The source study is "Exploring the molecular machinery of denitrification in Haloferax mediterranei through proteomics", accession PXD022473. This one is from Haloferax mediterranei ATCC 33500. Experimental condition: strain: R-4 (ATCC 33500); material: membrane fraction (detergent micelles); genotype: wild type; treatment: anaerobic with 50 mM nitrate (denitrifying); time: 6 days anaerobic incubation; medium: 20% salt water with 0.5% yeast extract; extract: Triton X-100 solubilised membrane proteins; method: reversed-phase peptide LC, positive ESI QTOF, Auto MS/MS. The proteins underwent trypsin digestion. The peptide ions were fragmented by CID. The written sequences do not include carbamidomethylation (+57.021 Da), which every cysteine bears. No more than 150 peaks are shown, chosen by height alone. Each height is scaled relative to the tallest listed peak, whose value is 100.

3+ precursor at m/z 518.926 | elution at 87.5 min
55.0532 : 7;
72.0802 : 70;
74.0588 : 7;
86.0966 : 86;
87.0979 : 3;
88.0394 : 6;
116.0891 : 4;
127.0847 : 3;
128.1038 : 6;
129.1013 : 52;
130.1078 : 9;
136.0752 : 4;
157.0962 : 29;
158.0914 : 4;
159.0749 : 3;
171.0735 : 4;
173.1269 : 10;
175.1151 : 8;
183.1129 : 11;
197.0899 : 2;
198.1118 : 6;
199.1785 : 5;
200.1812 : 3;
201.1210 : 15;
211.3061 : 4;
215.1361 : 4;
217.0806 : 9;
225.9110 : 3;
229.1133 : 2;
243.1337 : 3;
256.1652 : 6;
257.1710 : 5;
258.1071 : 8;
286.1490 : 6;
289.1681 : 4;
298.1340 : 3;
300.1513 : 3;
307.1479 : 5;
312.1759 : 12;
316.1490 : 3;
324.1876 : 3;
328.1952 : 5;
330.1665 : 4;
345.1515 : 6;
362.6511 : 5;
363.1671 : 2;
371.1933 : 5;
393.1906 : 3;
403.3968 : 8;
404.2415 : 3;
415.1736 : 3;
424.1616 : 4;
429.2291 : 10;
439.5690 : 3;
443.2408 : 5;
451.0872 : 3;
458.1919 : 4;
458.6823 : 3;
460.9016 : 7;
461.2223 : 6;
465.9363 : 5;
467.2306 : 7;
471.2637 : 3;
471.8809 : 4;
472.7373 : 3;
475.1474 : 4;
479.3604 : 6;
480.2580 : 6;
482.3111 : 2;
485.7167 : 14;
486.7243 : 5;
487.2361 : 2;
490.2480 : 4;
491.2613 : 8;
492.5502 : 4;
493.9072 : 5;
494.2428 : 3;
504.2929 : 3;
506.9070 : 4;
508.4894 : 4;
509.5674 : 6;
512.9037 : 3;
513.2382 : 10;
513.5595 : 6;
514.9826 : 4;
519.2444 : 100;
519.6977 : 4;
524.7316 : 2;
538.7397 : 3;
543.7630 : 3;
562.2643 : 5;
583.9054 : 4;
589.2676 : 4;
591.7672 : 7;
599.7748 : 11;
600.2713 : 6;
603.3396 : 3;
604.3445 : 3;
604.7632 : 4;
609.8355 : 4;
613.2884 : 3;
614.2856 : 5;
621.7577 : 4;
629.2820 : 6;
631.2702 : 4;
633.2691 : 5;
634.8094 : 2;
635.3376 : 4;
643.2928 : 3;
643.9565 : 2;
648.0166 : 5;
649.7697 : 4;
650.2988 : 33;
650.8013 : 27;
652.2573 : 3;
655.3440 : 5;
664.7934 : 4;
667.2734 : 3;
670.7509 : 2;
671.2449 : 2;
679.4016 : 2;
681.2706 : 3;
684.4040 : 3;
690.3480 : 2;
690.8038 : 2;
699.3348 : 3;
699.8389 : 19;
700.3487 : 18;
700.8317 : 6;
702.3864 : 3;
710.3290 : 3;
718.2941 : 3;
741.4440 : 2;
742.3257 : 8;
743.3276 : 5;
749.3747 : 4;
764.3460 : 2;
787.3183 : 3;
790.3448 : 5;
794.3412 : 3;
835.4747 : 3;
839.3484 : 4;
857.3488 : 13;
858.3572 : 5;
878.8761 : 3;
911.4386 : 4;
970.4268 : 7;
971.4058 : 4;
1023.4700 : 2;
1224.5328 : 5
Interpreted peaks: 72.08: imm V, 74.06: imm T, 86.10: imm L/I, 88.04: imm D, 129.10: a2, 157.10: b2, 158.09: y1-NH3, 173.13: int. VT-CO, 175.12: y1, 183.11: int. VT-H2O, 201.12: int. VT, 217.08: int. TD, 256.17: b3, 298.13: y4-H2O(2+), 307.15: y4(2+), 312.18: y2, 316.15: int. VTD, 330.17: int. TDI, 429.23: int. VTDI, 485.72: y7(2+), 513.24: prec-NH3(3+), 599.77: y9(2+), 600.27: y9(2+) isotope, 613.29: y4, 650.30: y10(2+), 650.80: y10(2+) isotope, 699.84: y11(2+), 742.33: y5, 743.33: y5 isotope, 749.37: y12(2+), 839.35: y6-H2O, 857.35: y6, 858.36: y6 isotope, 970.43: y7
First choice: GVVTDIIDEWDHR 99%
PTMs: none | Explained intensity: 47% | Cleavages seen: 10 of 12 | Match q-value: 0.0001 | Taxon: Haloferax mediterranei | Observed mass: 1553.756 Da